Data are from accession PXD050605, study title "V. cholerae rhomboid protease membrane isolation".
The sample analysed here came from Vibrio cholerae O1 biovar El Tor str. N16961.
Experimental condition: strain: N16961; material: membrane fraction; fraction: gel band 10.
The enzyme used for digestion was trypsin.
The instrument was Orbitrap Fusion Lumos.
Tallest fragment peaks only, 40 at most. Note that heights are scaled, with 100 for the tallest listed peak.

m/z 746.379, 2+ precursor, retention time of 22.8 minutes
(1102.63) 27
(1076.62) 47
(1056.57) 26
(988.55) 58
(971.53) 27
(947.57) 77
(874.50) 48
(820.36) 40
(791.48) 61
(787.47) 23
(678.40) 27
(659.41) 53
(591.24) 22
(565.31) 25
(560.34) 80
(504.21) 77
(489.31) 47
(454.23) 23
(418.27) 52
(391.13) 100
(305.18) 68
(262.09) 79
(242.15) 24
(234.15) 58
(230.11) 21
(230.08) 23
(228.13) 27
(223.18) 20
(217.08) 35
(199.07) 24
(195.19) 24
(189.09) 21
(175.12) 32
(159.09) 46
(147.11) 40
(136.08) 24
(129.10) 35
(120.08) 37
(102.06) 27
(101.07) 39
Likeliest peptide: NDWEGVIIYGAVR
Estimated confidence: fairly high
Not ruled out: none close
Chemical formula: C68H102N18O20; Theoretical neutral mass: 1490.7518 Da; Bonds covered: 7 of 12; From protein: Putative 4-hydroxy-4-methyl-2-oxoglutarate aldolase (VC_2366, Q9KPK1); Location: 85-97; Protein's organism: Vibrio cholerae; Observed mass: 1490.743 Da; Stretches of unproven order: N1-D2, G5-V6, Y9-V12
What each peak is:
  102.06 imm. E
  136.08 imm. Y
  159.09 imm. W
  175.12 y1
  228.13 internal GAV
  230.08 b2
  565.31 y5
  678.40 y6
  791.48 y7
  947.57 y9
  1076.62 y10
Probably mixed in: M(+15.99)NEISTQVSELNSQVAALASK [z=3] - y1 147.11, y2 234.15, b2 262.09, y3 305.18, b3 391.13, y4 418.27, y5 489.31, b4 504.21, y6 560.34, y7 659.41, y8 787.47, b7 820.36, y9 874.50, y10 988.55